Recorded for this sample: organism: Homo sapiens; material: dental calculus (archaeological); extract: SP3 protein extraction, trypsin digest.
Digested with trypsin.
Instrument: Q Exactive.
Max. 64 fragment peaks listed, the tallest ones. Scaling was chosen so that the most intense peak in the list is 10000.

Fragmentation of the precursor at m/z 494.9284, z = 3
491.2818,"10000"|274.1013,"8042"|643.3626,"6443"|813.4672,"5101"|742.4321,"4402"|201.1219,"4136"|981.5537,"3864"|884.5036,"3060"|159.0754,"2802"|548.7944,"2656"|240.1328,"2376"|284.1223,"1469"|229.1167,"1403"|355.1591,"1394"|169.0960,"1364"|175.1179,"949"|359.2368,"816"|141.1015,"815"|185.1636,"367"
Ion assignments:
141.1015: int. PA-CO
159.0754: b2
169.0960: int. PA
175.1179: y1
201.1219: int. DI-CO
229.1167: int. DI
240.1328: int. PAA
274.1013: b3
284.1223: int. DPA
355.1591: int. DPAA
359.2368: y3
491.2818: y9++
548.7944: y10++
643.3626: y5
742.4321: y6
813.4672: y7
884.5036: y8
981.5537: y9
Call: TGDIDPAAVFHLAR
Confidence in the match: confident
Alternatives: none close
Mods: none; Molecular formula: C66H103N19O20; Monoisotopic mass: 1481.7627 Da; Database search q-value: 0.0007; Precursor neutral mass: 1481.763 Da; Residues the ladder does not order: T1-G2, F10-H11, L12-A13